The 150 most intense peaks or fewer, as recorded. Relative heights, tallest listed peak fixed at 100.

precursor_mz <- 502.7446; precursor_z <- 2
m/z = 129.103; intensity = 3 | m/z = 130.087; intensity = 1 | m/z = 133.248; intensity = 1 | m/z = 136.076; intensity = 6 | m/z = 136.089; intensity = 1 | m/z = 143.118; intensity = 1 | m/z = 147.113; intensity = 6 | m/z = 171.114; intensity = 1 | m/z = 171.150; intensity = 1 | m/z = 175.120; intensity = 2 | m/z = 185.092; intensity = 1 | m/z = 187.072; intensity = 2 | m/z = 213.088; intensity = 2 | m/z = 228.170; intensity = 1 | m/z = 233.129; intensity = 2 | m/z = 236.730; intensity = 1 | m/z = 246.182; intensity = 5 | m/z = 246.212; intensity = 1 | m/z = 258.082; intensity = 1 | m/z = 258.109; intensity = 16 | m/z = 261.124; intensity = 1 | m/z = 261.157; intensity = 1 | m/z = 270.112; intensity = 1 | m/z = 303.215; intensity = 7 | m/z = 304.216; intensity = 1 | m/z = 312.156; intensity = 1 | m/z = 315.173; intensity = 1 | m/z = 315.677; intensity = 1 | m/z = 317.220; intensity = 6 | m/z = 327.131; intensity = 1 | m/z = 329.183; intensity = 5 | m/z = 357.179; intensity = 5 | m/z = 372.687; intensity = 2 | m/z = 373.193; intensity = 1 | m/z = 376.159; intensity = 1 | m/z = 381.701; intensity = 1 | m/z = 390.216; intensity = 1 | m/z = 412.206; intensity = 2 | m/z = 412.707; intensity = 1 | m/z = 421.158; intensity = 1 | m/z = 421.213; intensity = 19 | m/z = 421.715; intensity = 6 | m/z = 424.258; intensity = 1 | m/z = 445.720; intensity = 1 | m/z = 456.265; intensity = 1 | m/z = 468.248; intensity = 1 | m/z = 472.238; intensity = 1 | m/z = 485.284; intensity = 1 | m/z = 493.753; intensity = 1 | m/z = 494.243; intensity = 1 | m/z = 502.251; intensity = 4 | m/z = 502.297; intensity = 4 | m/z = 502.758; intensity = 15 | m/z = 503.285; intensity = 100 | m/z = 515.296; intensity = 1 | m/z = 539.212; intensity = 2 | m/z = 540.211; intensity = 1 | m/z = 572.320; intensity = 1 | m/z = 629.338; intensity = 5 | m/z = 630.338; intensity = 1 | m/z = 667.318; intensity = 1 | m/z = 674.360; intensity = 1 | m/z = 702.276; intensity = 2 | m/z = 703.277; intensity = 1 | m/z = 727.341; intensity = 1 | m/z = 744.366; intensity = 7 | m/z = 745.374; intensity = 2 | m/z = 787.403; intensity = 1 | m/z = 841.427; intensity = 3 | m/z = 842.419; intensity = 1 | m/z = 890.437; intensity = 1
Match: YPDGGPDKR, probability 99%
Modifications: none
Elemental formula: C43H65N13O15
Monoisotopic mass: 1003.4723 Da
Mass error: +2.3 ppm
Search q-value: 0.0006
Source protein: CRISPR-associated protein, Csh2 family (SAMN02745219_03416, A0A1M6MEL9)
Identified fragments: 421.213 y8^2, 303.215 y2, 744.366 y7, 136.076 immonium Y, 421.715 y8^2 13C, 629.338 y6, 841.427 y8, 175.120 y1, 745.374 y7 13C, 702.276 b7, 213.088 int PD, 372.687 y7^2, 233.129 a2, 412.206 y8-H2O^2, 539.212 int PDGGPD, 315.173 y6^2, 630.338 y6 13C, 261.124 b2, 572.320 y5, 304.216 y2 13C, 515.296 y4, 703.277 b7 13C, 185.092 int PD-CO, 327.131 int PDGG, 315.677 y6^2 13C, 412.707 y8-H2O^2 13C, 373.193 y7^2 13C, 727.341 y7-NH3, 270.112 int PDG, 540.211 int PDGGPD 13C

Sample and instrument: Sample source (organism): Desulfofundulus sp. TPOSR. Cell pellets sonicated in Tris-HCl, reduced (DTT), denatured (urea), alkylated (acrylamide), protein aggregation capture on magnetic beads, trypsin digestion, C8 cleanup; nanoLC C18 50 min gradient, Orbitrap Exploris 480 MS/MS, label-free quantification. Recorded for this sample: strain: TPOSR (DSM 110707); genome: GCF_011393055.1; material: cells; treatment: lactate (20 mM) as electron donor; time: mid-exponential phase. Protease: trypsin. MS/MS on Orbitrap Exploris 480, fragmentation by HCD.